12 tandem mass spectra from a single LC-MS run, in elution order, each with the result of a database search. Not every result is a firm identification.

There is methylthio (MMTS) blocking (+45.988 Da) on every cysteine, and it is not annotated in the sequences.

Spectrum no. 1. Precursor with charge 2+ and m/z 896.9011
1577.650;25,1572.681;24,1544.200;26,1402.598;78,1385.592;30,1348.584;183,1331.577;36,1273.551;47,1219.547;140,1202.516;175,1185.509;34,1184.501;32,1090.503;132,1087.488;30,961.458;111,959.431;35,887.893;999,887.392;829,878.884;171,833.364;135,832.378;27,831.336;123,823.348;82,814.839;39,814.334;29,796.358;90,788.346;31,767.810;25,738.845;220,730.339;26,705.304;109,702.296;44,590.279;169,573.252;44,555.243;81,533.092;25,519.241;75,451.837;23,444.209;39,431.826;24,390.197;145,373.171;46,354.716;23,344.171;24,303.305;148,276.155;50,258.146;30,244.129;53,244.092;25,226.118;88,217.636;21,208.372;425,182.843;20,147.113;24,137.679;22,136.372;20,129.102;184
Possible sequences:
* EADKEEEKQDAENEK isolated at M+1: 99%
Elemental formula: C71H114N20O34
Explained intensity: 79%
Bond coverage: 13 of 14
Source protein: Nuclear receptor corepressor 2 (Ncor2, Q9WU42)
Fragment ions:
m/z 147.113: y1
m/z 276.155: y2
m/z 390.197: y3
m/z 519.241: y4
m/z 590.279: y5
m/z 705.304: y6
m/z 833.364: y7
m/z 961.458: y8
m/z 1090.503: y9
m/z 1219.547: y10
m/z 1348.584: y11
m/z 738.845: y12^2
m/z 796.358: y13^2
m/z 444.209: b4
m/z 573.252: b5
m/z 702.296: b6
m/z 831.336: b7
m/z 959.431: b8
m/z 1087.488: b9
m/z 1202.516: b10
m/z 1273.551: b11
m/z 1402.598: b12
m/z 823.348: b14^2
m/z 129.102: y1-H2O
m/z 258.146: y2-H2O
m/z 373.171: y3-NH3
m/z 730.339: y12-NH3^2
m/z 555.243: b5-H2O
m/z 1184.501: b10-H2O
m/z 814.334: b14-H2O^2
m/z 814.839: b14-NH3^2
m/z 887.392: precursor-H2O^2
m/z 887.893: precursor-NH3^2
m/z 244.092: int. QD
m/z 244.129: int. DK
m/z 1185.509: b10-H2O 13C

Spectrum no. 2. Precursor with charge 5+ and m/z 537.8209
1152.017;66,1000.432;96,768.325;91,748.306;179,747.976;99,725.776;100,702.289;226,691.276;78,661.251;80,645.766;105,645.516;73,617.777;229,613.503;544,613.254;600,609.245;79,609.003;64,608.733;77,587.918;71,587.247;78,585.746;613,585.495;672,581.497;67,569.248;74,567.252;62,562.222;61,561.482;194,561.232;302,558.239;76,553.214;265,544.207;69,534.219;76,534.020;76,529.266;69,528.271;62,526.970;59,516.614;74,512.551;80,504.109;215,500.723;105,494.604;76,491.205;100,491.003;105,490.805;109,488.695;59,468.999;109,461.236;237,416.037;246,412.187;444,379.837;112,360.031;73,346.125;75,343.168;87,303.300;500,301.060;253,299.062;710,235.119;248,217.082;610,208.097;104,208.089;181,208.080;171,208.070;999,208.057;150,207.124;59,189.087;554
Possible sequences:
* SEEPHSEESHGDEPHGEESHGQEK isolated at M+1: 99%
Elemental formula: C107H154N34O48
Explained intensity: 31%
Bond coverage: 13 of 23
Source protein: Paternally-expressed gene 3 protein (Peg3, Q3URU2)
Fragment ions:
m/z 461.236: y4
m/z 343.168: y6^2
m/z 1000.432: y9
m/z 500.723: y9^2
m/z 569.248: y10^2
m/z 379.837: y10^3
m/z 617.777: y11^2
m/z 412.187: y11^3
m/z 768.325: y14^2
m/z 512.551: y14^3
m/z 558.239: y15^3
m/z 587.247: y16^3
m/z 702.289: y19^3
m/z 747.976: y20^3
m/z 217.082: b2
m/z 346.125: b3
m/z 661.251: b12^2
m/z 725.776: b13^2
m/z 562.222: b15^3
m/z 189.087: a2
m/z 534.020: precursor-H2O^5
m/z 534.219: precursor-NH3^5
m/z 748.306: y20^3 13C

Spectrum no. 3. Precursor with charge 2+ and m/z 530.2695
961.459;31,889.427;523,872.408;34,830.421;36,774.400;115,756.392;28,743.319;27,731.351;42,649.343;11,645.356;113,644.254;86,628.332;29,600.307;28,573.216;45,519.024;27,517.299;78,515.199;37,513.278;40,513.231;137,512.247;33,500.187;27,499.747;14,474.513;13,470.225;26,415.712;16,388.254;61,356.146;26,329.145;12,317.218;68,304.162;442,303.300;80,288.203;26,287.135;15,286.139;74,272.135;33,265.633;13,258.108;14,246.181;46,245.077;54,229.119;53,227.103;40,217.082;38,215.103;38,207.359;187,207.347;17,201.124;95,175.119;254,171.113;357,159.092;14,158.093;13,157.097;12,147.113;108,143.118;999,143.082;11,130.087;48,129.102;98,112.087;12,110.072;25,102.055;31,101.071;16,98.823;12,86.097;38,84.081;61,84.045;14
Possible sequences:
* AVDEQEAAVK: 99%
Elemental formula: C44H74N12O18
Explained intensity: 60%
Bond coverage: 8 of 9
Source protein: ATP-dependent RNA helicase DDX19A (Ddx19a, Q61655)
Termini: one end was not made by the enzyme
Fragment ions:
m/z 147.113: y1
m/z 246.181: y2
m/z 317.218: y3
m/z 388.254: y4
m/z 517.299: y5
m/z 645.356: y6
m/z 774.400: y7
m/z 889.427: y8
m/z 171.113: b2
m/z 286.139: b3
m/z 743.319: b7
m/z 129.102: y1-H2O
m/z 130.087: y1-NH3
m/z 628.332: y6-NH3
m/z 756.392: y7-H2O
m/z 872.408: y8-NH3
m/z 143.118: a2
m/z 143.082: int. AA
m/z 215.103: int. VD
m/z 217.082: int. DE-CO
m/z 245.077: int. DE
m/z 258.108: int. EQ
m/z 329.145: int. QEA
m/z 84.045: immonium E-H2O
m/z 84.081: immonium K-NH3
m/z 101.071: immonium Q
m/z 102.055: immonium E

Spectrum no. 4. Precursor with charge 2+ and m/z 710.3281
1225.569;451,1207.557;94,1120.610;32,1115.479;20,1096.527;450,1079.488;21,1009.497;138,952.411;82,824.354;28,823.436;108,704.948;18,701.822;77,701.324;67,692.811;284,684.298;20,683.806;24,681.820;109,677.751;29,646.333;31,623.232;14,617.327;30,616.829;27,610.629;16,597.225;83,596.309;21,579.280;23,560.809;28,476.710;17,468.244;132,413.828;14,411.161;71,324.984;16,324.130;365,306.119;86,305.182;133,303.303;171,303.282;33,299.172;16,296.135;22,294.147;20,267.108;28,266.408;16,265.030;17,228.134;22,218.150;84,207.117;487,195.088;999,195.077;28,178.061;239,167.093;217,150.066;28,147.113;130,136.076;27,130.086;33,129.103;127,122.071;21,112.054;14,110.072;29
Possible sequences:
* GHESGELNQYSAK: 99%
Elemental formula: C59H90N18O23
Explained intensity: 72%
Bond coverage: 10 of 12
Source protein: Eukaryotic translation initiation factor 3 subunit I (Eif3i, Q9QZD9)
Termini: one end was not made by the enzyme
Fragment ions:
m/z 147.113: y1
m/z 218.150: y2
m/z 305.182: y3
m/z 468.244: y4
m/z 596.309: y5
m/z 823.436: y7
m/z 1009.497: y9
m/z 1096.527: y10
m/z 1225.569: y11
m/z 681.820: y12^2
m/z 195.088: b2
m/z 324.130: b3
m/z 411.161: b4
m/z 597.225: b6
m/z 824.354: b8
m/z 952.411: b9
m/z 476.710: b9^2
m/z 1115.479: b10
m/z 129.103: y1-H2O
m/z 130.086: y1-NH3
m/z 579.280: y5-NH3
m/z 1207.557: y11-H2O
m/z 306.119: b3-H2O
m/z 167.093: a2
m/z 296.135: a3
m/z 701.324: precursor-H2O^2
m/z 701.822: precursor-NH3^2
m/z 228.134: int. LN
m/z 267.108: int. HE
m/z 110.072: immonium H
m/z 136.076: immonium Y

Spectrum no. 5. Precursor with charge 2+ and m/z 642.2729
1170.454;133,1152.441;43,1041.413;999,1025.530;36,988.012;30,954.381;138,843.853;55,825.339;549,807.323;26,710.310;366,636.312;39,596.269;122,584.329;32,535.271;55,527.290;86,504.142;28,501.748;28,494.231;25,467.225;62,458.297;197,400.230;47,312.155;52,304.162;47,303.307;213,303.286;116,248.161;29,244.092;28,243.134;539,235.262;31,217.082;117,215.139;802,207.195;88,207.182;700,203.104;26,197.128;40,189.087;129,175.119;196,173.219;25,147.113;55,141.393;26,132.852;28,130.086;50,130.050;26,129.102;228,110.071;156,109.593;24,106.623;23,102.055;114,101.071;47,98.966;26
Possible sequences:
* LESEN[Deamidated]NEYER: 98%
Elemental formula: C52H78N14O24
Explained intensity: 63%
Bond coverage: 9 of 9
Source protein: Pre-mRNA-processing factor 6 (Prpf6, Q91YR7)
Fragment ions:
m/z 175.119: y1
m/z 304.162: y2
m/z 467.225: y3
m/z 596.269: y4
m/z 710.310: y5
m/z 825.339: y6
m/z 954.381: y7
m/z 1041.413: y8
m/z 1170.454: y9
m/z 243.134: b2
m/z 807.323: y6-H2O
m/z 1152.441: y9-H2O
m/z 312.155: b3-H2O
m/z 215.139: a2
m/z 189.087: int. ES-CO
m/z 217.082: int. ES
m/z 244.092: int. NE
m/z 102.055: immonium E

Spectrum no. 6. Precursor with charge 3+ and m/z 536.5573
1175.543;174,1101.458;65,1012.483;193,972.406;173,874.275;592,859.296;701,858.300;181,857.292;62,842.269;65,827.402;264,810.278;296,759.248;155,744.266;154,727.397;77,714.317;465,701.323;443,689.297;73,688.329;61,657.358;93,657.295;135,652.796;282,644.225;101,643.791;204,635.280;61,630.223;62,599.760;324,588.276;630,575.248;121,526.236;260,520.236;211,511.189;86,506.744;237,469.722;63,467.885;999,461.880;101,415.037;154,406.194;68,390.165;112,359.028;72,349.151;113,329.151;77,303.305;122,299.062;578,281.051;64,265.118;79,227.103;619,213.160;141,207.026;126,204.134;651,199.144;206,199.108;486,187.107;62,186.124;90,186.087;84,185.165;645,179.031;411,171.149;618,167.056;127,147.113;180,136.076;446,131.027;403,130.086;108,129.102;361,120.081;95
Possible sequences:
* GCPEYGQLGHNSDGK: 99%
Elemental formula: C65H98N20O24S2
Explained intensity: 47%
Bond coverage: 11 of 14
Source protein: Protein RCC2 (Rcc2, Q8BK67)
Termini: one end was not made by the enzyme
Fragment ions:
m/z 147.113: y1
m/z 204.134: y2
m/z 406.194: y4
m/z 520.236: y5
m/z 657.295: y6
m/z 329.151: y6^2
m/z 714.317: y7
m/z 827.402: y8
m/z 1012.483: y10
m/z 506.744: y10^2
m/z 1175.543: y11
m/z 588.276: y11^2
m/z 652.796: y12^2
m/z 701.323: y13^2
m/z 467.885: y13^3
m/z 207.026: b2
m/z 129.102: y1-H2O
m/z 130.086: y1-NH3
m/z 186.124: y2-H2O
m/z 187.107: y2-NH3
m/z 349.151: y7-NH3^2
m/z 469.722: y9-NH3^2
m/z 643.791: y12-H2O^2
m/z 179.031: a2
m/z 390.165: int. PEY
m/z 575.248: int. PEYGQ
m/z 688.329: int. PEYGQL
m/z 136.076: immonium Y

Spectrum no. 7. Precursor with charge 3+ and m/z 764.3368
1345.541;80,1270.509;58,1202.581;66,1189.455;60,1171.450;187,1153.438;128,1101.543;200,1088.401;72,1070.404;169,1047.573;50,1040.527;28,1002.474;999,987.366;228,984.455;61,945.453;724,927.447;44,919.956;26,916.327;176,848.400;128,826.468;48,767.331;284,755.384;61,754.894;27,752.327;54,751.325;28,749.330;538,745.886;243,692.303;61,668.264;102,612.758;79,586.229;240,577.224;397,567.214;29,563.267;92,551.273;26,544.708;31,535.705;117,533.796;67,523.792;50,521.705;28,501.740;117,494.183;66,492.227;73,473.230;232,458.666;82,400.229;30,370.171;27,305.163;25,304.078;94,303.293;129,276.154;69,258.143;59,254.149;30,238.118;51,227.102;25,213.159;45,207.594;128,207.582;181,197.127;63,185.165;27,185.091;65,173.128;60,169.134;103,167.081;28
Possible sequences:
* DAEHNTVCATTVGPVGEASEEK isolated at M+1: 99%
Elemental formula: C92H148N26O38S2
Explained intensity: 72%
Bond coverage: 15 of 21
Source protein: Protein SON (Son, Q9QX47)
Fragment ions:
m/z 276.154: y2
m/z 492.227: y4
m/z 563.267: y5
m/z 692.303: y6
m/z 749.330: y7
m/z 848.400: y8
m/z 945.453: y9
m/z 473.230: y9^2
m/z 1002.474: y10
m/z 501.740: y10^2
m/z 1101.543: y11
m/z 551.273: y11^2
m/z 1202.581: y12
m/z 567.214: b5
m/z 668.264: b6
m/z 767.331: b7
m/z 916.327: b8
m/z 458.666: b8^2
m/z 987.366: b9
m/z 494.183: b9^2
m/z 1088.401: b10
m/z 544.708: b10^2
m/z 1189.455: b11
m/z 1345.541: b13
m/z 258.143: y2-H2O
m/z 927.447: y9-H2O
m/z 984.455: y10-H2O
m/z 1070.404: b10-H2O
m/z 535.705: b10-H2O^2
m/z 1171.450: b11-H2O
m/z 586.229: b11-H2O^2
m/z 1270.509: b12-H2O
m/z 169.134: int. PV-CO
m/z 197.127: int. PV
m/z 254.149: int. VGP

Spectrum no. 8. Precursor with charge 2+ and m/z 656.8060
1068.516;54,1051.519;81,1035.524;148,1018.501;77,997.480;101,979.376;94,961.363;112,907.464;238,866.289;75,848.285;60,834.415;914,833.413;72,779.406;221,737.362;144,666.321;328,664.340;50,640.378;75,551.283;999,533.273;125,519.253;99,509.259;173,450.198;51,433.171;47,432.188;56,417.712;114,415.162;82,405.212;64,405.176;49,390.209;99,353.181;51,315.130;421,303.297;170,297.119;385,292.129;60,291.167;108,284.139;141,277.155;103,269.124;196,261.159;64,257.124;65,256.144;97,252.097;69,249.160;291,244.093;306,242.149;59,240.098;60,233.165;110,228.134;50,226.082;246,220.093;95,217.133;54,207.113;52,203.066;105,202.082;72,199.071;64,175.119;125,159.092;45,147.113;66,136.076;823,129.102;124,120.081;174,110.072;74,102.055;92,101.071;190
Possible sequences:
* ENAYPWPYGSK isolated at M+1: 99%
Elemental formula: C62H82N14O18
Explained intensity: 53%
Bond coverage: 7 of 10
Source protein: Aurora kinase B (Aurkb, O70126)
Fragment ions:
m/z 147.113: y1
m/z 291.167: y3
m/z 551.283: y5
m/z 737.362: y6
m/z 834.415: y7
m/z 417.712: y7^2
m/z 997.480: y8
m/z 1068.516: y9
m/z 244.093: b2
m/z 315.130: b3
m/z 129.102: y1-H2O
m/z 533.273: y5-H2O
m/z 226.082: b2-H2O
m/z 297.119: b3-H2O
m/z 102.055: a1
m/z 256.144: int. PW-CO
m/z 284.139: int. PW
m/z 405.176: int. PYGS
m/z 136.076: immonium Y
m/z 159.092: immonium W

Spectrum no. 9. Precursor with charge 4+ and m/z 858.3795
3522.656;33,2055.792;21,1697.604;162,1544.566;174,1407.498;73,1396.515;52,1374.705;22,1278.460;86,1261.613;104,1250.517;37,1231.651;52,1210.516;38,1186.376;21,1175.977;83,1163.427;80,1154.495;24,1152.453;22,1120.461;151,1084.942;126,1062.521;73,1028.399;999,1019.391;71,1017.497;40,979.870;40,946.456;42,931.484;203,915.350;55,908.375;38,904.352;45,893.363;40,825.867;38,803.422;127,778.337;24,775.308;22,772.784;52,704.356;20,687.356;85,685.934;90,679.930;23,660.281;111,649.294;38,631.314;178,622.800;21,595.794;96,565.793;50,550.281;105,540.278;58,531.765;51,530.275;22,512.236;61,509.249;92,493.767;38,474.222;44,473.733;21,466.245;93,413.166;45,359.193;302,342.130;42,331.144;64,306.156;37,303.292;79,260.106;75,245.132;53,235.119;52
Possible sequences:
* MLPHAPGVQMQAIPEDAVHEDSGDEDGEDPDK isolated at M+1: 99%
Elemental formula: C142H217N39O56S2
Explained intensity: 79%
Bond coverage: 21 of 31
Source protein: Histone deacetylase 2 (Hdac2, P70288)
Fragment ions:
m/z 359.193: y3
m/z 474.222: y4
m/z 660.281: y6
m/z 775.308: y7
m/z 904.352: y8
m/z 1019.391: y9
m/z 1163.427: y11
m/z 1278.460: y12
m/z 1407.498: y13
m/z 1544.566: y14
m/z 772.784: y14^2
m/z 915.350: y17^2
m/z 979.870: y18^2
m/z 2055.792: y19
m/z 1028.399: y19^2
m/z 685.934: y19^3
m/z 1084.942: y20^2
m/z 1120.461: y21^2
m/z 245.132: b2
m/z 550.281: b5
m/z 704.356: b7
m/z 803.422: b8
m/z 931.484: b9
m/z 466.245: b9^2
m/z 1062.521: b10
m/z 531.765: b10^2
m/z 595.794: b11^2
m/z 1261.613: b12
m/z 631.314: b12^2
m/z 1374.705: b13
m/z 1175.977: y22-NH3^2
m/z 622.800: b12-NH3^2
m/z 235.119: int. PH
m/z 260.106: int. QM
m/z 306.156: int. PHA
m/z 331.144: int. MQA
m/z 342.130: int. PED
m/z 413.166: int. PEDA
m/z 512.236: int. PEDAV
m/z 649.294: int. PEDAVH

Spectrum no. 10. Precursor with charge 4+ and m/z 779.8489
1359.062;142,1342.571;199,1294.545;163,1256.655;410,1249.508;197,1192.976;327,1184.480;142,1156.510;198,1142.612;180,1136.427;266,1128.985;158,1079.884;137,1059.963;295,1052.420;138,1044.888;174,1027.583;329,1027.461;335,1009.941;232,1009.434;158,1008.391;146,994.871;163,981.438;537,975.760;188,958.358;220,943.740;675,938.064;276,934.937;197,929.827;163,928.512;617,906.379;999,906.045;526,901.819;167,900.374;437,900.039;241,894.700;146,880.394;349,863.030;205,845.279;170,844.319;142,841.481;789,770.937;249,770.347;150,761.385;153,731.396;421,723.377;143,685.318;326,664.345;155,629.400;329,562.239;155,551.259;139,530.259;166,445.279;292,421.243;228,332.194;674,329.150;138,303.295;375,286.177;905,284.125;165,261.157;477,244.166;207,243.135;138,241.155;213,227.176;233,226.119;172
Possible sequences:
* TALLESDEHTCPTCHQNDVSPDALIANK isolated at M+2: 99%
Elemental formula: C127H204N36O47S4
Explained intensity: 54%
Bond coverage: 17 of 27
Source protein: E3 ubiquitin-protein ligase RBBP6 (Rbbp6, P97868)
Fragment ions:
m/z 261.157: y2
m/z 332.194: y3
m/z 445.279: y4
m/z 629.400: y6
m/z 841.481: y8
m/z 421.243: y8^2
m/z 928.512: y9
m/z 1027.583: y10
m/z 1142.612: y11
m/z 1256.655: y12
m/z 761.385: y14^2
m/z 934.937: y17^2
m/z 1009.434: y18^2
m/z 1059.963: y19^2
m/z 863.030: y23^3
m/z 906.045: y24^3
m/z 943.740: y25^3
m/z 981.438: y26^3
m/z 286.177: b3
m/z 227.176: int. LL
m/z 243.135: int. LE
m/z 284.125: int. PDA
m/z 906.379: y24^3 13C
m/z 1009.941: y18^2 13C

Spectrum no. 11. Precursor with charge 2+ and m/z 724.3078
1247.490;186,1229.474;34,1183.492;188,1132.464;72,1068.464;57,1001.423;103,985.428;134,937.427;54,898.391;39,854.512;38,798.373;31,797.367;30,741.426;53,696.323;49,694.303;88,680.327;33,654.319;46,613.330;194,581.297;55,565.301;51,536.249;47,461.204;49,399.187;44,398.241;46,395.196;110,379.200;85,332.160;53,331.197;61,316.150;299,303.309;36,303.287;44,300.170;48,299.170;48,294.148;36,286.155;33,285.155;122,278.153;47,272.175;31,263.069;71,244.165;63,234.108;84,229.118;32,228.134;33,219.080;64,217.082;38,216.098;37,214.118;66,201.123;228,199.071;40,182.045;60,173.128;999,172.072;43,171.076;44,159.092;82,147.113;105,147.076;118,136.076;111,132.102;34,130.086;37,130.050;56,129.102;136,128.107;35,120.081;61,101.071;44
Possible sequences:
* SIDM[Oxidation]SW[Dioxidation]DSVTMK: 80%
* SIDMSW[Dioxidation]DSVTM[Oxidation]K: 5%
Source protein: Poly(U)-binding-splicing factor PUF60 (Puf60, Q3UEB3)
Fragment ions (top candidate):
m/z 147.113: y1
m/z 278.153: y2
m/z 379.200: y3
m/z 565.301: y5
m/z 680.327: y6
m/z 898.391: y7
m/z 985.428: y8
m/z 1132.464: y9
m/z 1247.490: y10
m/z 201.123: b2
m/z 316.150: b3
m/z 129.102: y1-H2O
m/z 130.086: y1-NH3
m/z 1068.464: y9-CH4SO
m/z 1183.492: y10-CH4SO
m/z 1229.474: y10-H2O
m/z 399.187: b4-CH4SO
m/z 173.128: a2
m/z 229.118: int. ID
m/z 263.069: int. DM[Oxidation]
m/z 159.092: immonium W

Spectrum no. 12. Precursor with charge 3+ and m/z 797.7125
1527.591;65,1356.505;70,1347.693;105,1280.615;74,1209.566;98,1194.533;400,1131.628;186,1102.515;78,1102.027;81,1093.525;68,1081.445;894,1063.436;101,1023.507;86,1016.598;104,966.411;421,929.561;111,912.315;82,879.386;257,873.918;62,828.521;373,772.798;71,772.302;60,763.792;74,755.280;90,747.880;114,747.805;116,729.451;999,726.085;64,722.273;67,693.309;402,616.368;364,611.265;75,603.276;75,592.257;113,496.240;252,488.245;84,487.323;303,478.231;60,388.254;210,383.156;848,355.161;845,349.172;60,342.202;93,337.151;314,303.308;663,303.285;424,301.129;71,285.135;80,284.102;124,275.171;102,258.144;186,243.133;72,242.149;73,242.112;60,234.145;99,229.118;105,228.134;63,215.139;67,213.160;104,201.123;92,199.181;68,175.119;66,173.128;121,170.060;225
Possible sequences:
* WNENVHCLSEDSTVLEVLQK isolated at M+2: 98%
Elemental formula: C102H161N27O35S2
Explained intensity: 32%
Bond coverage: 13 of 19
Fragment ions:
m/z 275.171: y2
m/z 388.254: y3
m/z 487.323: y4
m/z 616.368: y5
m/z 729.451: y6
m/z 828.521: y7
m/z 929.561: y8
m/z 1016.598: y9
m/z 1131.628: y10
m/z 1347.693: y12
m/z 873.918: y15^2
m/z 1102.027: y19^2
m/z 301.129: b2
m/z 258.144: y2-NH3
m/z 1093.525: y19-NH3^2
m/z 284.102: b2-NH3
m/z 912.315: b7-NH3
m/z 1356.505: b11-NH3
m/z 722.273: b12-NH3^2
m/z 772.302: b13-H2O^2
m/z 772.798: b13-NH3^2
m/z 342.202: int. VLE

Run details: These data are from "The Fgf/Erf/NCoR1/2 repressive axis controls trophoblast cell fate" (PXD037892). The sample is from Mus musculus. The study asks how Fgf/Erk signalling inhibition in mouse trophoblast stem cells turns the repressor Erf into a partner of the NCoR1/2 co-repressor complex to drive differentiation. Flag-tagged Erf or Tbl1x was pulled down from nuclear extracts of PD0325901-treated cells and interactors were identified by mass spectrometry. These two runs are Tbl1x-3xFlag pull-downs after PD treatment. Experimental condition: strain: TSGFP trophoblast stem cell line; material: trophoblast stem cells; genotype: Tbl1x-3xFlag overexpression; treatment: PD0325901; dose: 3 µM; extract: anti-FLAG co-immunoprecipitation of nuclear extract, on-bead digest; method: Q Exactive HF. Digested with trypsin. Tandem mass spectra were obtained by HCD.